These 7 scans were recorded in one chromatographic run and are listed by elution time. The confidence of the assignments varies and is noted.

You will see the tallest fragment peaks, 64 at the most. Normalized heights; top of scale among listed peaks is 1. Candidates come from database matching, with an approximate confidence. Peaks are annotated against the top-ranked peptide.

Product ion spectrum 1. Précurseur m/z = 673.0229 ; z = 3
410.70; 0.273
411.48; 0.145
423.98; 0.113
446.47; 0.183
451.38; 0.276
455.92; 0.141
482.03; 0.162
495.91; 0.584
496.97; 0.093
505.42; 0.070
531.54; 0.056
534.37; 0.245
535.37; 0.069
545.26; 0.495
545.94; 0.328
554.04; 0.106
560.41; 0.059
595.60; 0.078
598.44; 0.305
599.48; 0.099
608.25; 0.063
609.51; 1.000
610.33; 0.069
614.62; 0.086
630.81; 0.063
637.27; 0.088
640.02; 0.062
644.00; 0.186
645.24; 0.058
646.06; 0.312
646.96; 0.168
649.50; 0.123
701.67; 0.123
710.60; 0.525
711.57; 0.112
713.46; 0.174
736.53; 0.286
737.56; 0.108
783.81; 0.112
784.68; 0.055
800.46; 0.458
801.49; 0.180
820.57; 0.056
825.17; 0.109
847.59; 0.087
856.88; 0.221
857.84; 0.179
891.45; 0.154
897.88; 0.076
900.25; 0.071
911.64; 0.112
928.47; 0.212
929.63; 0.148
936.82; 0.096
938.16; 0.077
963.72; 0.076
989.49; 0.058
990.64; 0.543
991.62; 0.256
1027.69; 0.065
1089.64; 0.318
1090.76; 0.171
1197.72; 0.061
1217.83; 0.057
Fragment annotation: 451.38 y1, 598.44 y2, 713.46 y3, 800.46 y4, 928.47 y5, 1027.69 y6, 1197.72 y8, 820.57 b4, 410.70 b4^2, 891.45 b5, 446.47 b5^2, 990.64 b6, 495.91 b6^2, 1089.64 b7, 545.26 b7^2, 1217.83 b8, 609.51 b8^2, 710.60 b10^2, 783.81 b11^2, 505.42 y6-18^2, 644.00 b9-18^2, 801.49 y4 M+1, 929.63 y5 M+1, 991.62 b6 M+1, 1090.76 b7 M+1
Best match: (+304.21)-RFD(-18.01)DAVVQSDM(+15.99)K(+304.21)
Estimated probability: 45%
Other candidates: (+304.21)-RFDD(-18.01)AVVQSDM(+15.99)K(+304.21) (45%)

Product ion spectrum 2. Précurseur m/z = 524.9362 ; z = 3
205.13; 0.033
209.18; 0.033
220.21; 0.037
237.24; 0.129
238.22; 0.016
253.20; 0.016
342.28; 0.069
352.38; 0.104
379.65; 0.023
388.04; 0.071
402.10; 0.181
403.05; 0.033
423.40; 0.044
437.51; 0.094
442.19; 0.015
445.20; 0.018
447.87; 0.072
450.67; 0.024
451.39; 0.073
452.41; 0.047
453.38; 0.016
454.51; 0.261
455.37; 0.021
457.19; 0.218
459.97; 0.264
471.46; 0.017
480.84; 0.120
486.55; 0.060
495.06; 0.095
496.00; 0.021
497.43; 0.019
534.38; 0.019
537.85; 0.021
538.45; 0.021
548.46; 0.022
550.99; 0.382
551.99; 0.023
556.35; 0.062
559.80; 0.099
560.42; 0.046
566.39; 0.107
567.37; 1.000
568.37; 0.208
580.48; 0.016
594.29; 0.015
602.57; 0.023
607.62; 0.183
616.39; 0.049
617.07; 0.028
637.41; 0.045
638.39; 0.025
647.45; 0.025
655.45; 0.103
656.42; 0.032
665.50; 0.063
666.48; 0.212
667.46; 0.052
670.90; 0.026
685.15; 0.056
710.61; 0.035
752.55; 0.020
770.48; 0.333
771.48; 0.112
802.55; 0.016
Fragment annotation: 205.13 y2, 342.28 y3, 556.35 y5, 655.45 y6, 770.48 y7, 454.51 y8^2, 567.37 b2, 666.48 b3, 459.97 b5^2, 559.80 b7^2, 616.39 b8^2, 685.15 b9^2, 457.19 b9^3, 480.84 b10^3, 495.06 y9-18^2, 550.99 b7-18^2, 607.62 b8-18^2, 568.37 b2 M+1, 656.42 y6 M+1, 667.46 b3 M+1, 771.48 y7 M+1
Best match: (+304.21)-FDVHDVTLHAD
Estimated probability: 99%
Molecular formula: C63[13C]7H105N18[15N]O22
Error: -1.2 ppm

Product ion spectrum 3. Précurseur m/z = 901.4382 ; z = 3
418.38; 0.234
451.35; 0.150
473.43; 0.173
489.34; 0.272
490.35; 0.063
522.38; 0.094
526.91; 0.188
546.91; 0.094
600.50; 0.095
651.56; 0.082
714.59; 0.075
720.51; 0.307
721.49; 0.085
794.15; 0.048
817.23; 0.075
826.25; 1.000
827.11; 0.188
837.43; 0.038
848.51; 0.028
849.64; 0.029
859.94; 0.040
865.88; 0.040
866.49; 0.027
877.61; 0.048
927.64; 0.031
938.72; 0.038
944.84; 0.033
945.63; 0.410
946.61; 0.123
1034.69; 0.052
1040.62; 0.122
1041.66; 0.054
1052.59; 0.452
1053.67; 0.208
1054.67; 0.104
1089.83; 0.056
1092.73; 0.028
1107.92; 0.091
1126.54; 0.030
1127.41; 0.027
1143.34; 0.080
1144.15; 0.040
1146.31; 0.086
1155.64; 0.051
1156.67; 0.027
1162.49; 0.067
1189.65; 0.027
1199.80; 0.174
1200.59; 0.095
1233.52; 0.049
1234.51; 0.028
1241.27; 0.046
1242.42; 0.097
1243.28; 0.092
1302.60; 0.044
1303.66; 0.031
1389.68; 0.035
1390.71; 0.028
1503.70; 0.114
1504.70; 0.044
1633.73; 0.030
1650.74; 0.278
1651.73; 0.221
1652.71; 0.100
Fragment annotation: 451.35 y1, 522.38 y2, 651.56 y3, 1052.59 y6, 526.91 y6^2, 1199.80 y7, 600.50 y7^2, 1107.92 y15^2, 418.38 b1, 489.34 b2, 714.59 b4, 877.61 b5, 1040.62 b6, 1155.64 b7, 1302.60 b8, 1389.68 b9, 1503.70 b10, 1650.74 b11, 826.25 b11^2, 1126.54 b16^2, 1633.73 b11-17, 490.35 b2 M+1, 1041.66 b6 M+1, 1053.67 y6 M+1, 1156.67 b7 M+1, 1303.66 b8 M+1, 1390.71 b9 M+1, 1504.70 b10 M+1, 1651.73 b11 M+1
Best match: (+304.21)-IAPQYYDM(+15.99)SNFP(+15.99)QC(+57.02)EAK(+304.21)
Estimated probability: 70%

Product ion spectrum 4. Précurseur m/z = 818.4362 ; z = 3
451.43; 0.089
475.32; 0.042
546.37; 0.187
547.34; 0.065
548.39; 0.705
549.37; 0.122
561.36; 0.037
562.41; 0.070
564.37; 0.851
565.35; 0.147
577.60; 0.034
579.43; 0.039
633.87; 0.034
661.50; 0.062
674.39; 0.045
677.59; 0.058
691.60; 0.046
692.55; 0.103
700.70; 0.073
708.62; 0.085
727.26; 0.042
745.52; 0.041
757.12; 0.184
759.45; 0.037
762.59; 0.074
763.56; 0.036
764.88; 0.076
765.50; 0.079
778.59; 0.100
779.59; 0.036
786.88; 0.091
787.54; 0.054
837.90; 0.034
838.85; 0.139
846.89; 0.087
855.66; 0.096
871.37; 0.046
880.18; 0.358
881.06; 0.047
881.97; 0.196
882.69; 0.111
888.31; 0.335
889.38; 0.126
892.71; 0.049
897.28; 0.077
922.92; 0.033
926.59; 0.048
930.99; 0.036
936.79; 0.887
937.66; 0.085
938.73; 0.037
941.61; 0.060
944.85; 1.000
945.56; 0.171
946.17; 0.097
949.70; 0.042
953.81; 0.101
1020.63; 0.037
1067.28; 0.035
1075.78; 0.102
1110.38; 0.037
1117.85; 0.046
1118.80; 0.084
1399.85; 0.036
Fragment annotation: 451.43 y1, 564.37 y2, 677.59 y3, 778.59 y4, 941.61 y5, 882.69 y12^2, 1020.63 b7, 561.36 b8^2, 1399.85 b10, 757.12 b11^2, 838.85 b12^2, 945.56 b14^2, 546.37 y2-18, 708.62 y9-18^2, 880.18 b13-18^2, 936.79 b14-18^2, 547.34 y2-18 M+1, 565.35 y2 M+1, 779.59 y4 M+1
Best match: (+304.21)-ASNLENSTYDLYTIP(+15.99)K(+304.21)
Estimated probability: 75%

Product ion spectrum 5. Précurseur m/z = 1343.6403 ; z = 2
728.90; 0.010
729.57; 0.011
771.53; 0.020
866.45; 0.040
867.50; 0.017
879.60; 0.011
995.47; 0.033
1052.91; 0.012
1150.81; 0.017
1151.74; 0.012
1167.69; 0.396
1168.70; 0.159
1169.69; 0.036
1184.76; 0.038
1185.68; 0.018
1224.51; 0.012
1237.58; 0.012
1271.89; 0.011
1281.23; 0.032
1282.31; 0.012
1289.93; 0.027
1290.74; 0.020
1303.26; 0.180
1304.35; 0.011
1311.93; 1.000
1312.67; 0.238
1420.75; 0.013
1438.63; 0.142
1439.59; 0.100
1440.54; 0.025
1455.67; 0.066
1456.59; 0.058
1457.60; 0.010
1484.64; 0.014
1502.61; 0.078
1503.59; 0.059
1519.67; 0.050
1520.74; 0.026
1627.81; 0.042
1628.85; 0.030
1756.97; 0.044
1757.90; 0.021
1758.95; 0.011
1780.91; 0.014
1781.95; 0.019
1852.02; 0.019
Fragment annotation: 1519.67 y12, 771.53 b3, 1167.69 b7, 1627.81 b10, 1756.97 b11, 1502.61 y12-17, 1168.70 b7 M+1, 1503.59 y12-17 M+1, 1520.74 y12 M+1, 1628.85 b10 M+1, 1757.90 b11 M+1
Best match: (+304.21)-FYRAPIDW(+31.99)IEEYTTGM(+15.99)ADR
Estimated probability: 35%

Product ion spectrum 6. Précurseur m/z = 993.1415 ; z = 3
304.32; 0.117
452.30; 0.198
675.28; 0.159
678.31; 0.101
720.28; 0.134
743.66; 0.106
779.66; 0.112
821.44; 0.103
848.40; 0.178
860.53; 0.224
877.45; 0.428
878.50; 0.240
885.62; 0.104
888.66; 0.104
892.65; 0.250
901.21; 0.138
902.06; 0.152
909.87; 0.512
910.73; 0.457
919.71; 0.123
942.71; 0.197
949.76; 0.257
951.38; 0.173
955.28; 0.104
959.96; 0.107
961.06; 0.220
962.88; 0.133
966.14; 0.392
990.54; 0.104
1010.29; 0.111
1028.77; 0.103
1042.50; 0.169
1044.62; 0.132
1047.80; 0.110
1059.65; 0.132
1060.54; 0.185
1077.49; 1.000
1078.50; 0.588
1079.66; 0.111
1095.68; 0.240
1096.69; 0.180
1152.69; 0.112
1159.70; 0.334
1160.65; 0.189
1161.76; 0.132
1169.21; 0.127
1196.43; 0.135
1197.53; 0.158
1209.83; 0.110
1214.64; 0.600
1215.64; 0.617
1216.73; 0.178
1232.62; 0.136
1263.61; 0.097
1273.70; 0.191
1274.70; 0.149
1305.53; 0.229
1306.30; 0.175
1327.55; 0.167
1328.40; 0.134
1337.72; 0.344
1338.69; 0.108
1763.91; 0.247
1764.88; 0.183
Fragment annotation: 304.32 y2, 675.28 y5, 877.45 y6, 990.54 y7, 1077.49 y8, 1214.64 y9, 779.66 y12^2, 909.87 y15^2, 1263.61 y21^2, 452.30 b1, 860.53 b4, 1044.62 b6, 1159.70 b7, 1273.70 b9, 1763.91 b13, 951.38 b14^2, 1215.64 b18^2, 1337.72 b20^2, 1060.54 y8-17, 901.21 y15-18^2, 1059.65 y18^2 or y8-18, 878.50 y6 M+1, 1078.50 y8 M+1, 1160.65 b7 M+1, 1274.70 b9 M+1, 1764.88 b13 M+1
Best match: (+304.21)-FM(+15.99)FNIADGGFTELHSLW(+15.99)QNEER
Estimated probability: 75%

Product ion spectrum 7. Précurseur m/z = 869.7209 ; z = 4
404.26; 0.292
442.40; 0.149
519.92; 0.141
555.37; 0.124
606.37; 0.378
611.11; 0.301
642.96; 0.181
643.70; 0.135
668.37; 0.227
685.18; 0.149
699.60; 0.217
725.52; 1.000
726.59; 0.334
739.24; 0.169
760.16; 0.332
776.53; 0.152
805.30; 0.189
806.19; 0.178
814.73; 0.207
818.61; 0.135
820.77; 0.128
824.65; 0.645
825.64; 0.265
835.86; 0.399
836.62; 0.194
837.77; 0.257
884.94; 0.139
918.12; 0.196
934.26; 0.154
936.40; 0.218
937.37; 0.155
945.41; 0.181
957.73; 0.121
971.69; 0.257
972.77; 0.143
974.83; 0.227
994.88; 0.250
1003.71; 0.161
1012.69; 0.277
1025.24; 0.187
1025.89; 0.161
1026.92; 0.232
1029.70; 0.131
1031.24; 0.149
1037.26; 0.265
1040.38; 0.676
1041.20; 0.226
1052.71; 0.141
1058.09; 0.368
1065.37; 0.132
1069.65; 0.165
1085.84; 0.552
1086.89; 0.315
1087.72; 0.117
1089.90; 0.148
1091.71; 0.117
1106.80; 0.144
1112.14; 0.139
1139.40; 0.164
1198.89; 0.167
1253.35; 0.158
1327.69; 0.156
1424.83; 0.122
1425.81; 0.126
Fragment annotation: 442.40 y4, 555.37 y5, 668.37 y6, 725.52 y7, 824.65 y8, 971.69 y9, 1085.84 y10, 1198.89 y11, 1327.69 y12, 1424.83 y13, 1040.38 y18^2, 957.73 y22^3, 1025.24 y24^3, 404.26 b1, 606.37 b3, 519.92 b4^2, 642.96 b6^2, 699.60 b7^2, 1026.92 b12^2, 1253.35 b16^2, 726.59 y7 M+1, 825.64 y8 M+1, 972.77 y9 M+1, 1086.89 y10 M+1, 1425.81 y13 M+1
Best match: (+304.21)-VSDK(+304.21)VM(+15.99)IPQDEYPEINFVGLLIGPR, carrying a sodium ion in place of a proton (+21.982 Da) at an undetermined site
Estimated probability: 90%

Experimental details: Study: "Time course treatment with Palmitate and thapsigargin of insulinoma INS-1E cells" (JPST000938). In terms of species, the sample is from Rattus rattus. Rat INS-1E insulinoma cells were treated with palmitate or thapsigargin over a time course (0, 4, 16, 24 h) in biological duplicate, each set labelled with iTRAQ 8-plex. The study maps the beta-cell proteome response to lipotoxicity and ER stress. Proteins digested, iTRAQ 8-plex labelled, pooled, fractionated by liquid chromatography (fractions each run separately), analysed by LC-MS/MS on LTQ Orbitrap Velos. Experimental condition: material: INS-1E insulinoma cells; strain: INS-1E. Protein digestion was performed with trypsin. Acquisition details: instrument LTQ Orbitrap Velos, fragmentation CID. Fragment masses are of low resolution, good to about 0.5 m/z.